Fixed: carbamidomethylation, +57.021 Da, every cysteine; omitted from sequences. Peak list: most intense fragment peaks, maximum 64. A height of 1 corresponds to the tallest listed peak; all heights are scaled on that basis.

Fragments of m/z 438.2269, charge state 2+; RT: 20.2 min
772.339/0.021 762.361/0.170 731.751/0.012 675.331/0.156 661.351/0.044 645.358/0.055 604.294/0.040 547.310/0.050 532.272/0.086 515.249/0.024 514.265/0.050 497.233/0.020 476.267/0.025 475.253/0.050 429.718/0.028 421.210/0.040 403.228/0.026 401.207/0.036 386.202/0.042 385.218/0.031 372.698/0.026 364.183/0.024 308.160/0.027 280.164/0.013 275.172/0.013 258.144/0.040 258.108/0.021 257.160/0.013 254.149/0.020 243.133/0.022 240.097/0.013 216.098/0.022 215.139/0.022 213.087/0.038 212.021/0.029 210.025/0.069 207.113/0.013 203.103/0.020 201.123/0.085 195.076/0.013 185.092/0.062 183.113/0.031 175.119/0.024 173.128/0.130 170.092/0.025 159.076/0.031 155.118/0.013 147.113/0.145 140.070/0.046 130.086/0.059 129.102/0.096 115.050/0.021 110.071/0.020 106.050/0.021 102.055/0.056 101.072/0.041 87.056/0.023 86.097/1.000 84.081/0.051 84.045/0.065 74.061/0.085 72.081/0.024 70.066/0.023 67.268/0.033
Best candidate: LSAEEQAK, medium or LSAEEAQK, very low or ETLEQQK, very low
Precursor neutral mass: 874.439 Da
Annotation, taking the likeliest candidate:
772.339/0.021(n/a) 762.361/0.170(y7+) 731.751/0.012(n/a) 675.331/0.156(y6+) 661.351/0.044(n/a) 645.358/0.055(n/a) 604.294/0.040(y5+) 547.310/0.050(n/a) 532.272/0.086(n/a) 515.249/0.024(n/a) 514.265/0.050(n/a) 497.233/0.020(n/a) 476.267/0.025(n/a) 475.253/0.050(y4+) 429.718/0.028(p-NH3++) 421.210/0.040(n/a) 403.228/0.026(n/a) 401.207/0.036(b4+) 386.202/0.042(n/a) 385.218/0.031(n/a) 372.698/0.026(n/a) 364.183/0.024(n/a) 308.160/0.027(n/a) 280.164/0.013(n/a) 275.172/0.013(n/a) 258.144/0.040(n/a) 258.108/0.021(int(EQ)) 257.160/0.013(n/a) 254.149/0.020(b3-H2O+) 243.133/0.022(n/a) 240.097/0.013(int(EQ-H2O)) 216.098/0.022(n/a) 215.139/0.022(n/a) 213.087/0.038(n/a) 212.021/0.029(n/a) 210.025/0.069(n/a) 207.113/0.013(n/a) 203.103/0.020(n/a) 201.123/0.085(b2+) 195.076/0.013(n/a) 185.092/0.062(n/a) 183.113/0.031(b2-H2O+) 175.119/0.024(n/a) 173.128/0.130(a2+) 170.092/0.025(n/a) 159.076/0.031(int(SA)) 155.118/0.013(n/a) 147.113/0.145(y1+) 140.070/0.046(n/a) 130.086/0.059(y1-NH3+) 129.102/0.096(y1-H2O+) 115.050/0.021(n/a) 110.071/0.020(n/a) 106.050/0.021(n/a) 102.055/0.056(imm. E) 101.072/0.041(imm. Q) 87.056/0.023(n/a) 86.097/1.000(imm. L/I) 84.081/0.051(imm. K-NH3) 84.045/0.065(imm. E-H2O) 74.061/0.085(n/a) 72.081/0.024(n/a) 70.066/0.023(n/a) 67.268/0.033(n/a)

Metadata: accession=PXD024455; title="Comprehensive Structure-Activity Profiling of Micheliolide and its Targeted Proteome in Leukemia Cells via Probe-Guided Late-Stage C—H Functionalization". The analysed material came from Homo sapiens. Sample details: strain: M9-ENL1; material: cell lysate; extract: neutravidin pull-down with biotinylated micheliolide probe. The sample was digested using trypsin. Data were collected with HCD fragmentation on Q Exactive Plus.